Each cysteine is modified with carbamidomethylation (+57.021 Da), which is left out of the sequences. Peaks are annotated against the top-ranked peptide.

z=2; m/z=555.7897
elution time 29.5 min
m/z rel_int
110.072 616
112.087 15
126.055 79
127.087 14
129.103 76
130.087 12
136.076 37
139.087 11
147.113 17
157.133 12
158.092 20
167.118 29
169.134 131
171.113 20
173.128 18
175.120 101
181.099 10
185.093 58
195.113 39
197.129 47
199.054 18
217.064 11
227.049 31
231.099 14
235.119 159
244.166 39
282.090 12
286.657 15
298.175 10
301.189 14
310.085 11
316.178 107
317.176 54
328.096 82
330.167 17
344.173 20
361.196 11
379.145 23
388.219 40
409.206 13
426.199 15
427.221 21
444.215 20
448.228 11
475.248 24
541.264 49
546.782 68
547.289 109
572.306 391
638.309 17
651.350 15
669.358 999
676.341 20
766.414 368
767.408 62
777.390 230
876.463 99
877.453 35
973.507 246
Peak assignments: H immonium = 110.07, R-NH3 immonium = 112.09, y1-NH3 = 158.09, y1 = 175.12, b2 = 235.12, internal-PVT = 298.18, b3-H2O = 316.18, y5-NH3²⁺ = 330.17, y2-NH3 = 344.17, y2 = 361.20, internal-PVTE = 427.22, y3 = 448.23, precursor-H2O²⁺ = 546.78, y4 = 547.29, y5 = 676.34, y6 = 777.39, y7 = 876.46, y8 = 973.51
Possible peptides: {"HPVTEVSWR": "almost certain"}
Modified residues: none
Formula: C50H75N15O14
Calculated monoisotopic mass: 1109.5618 Da
Bonds covered: 8 of 8
Neutral mass: 1109.565 Da

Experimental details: Sample conditions: material: cell pellet. enzyme=trypsin. Data were collected on Q Exactive.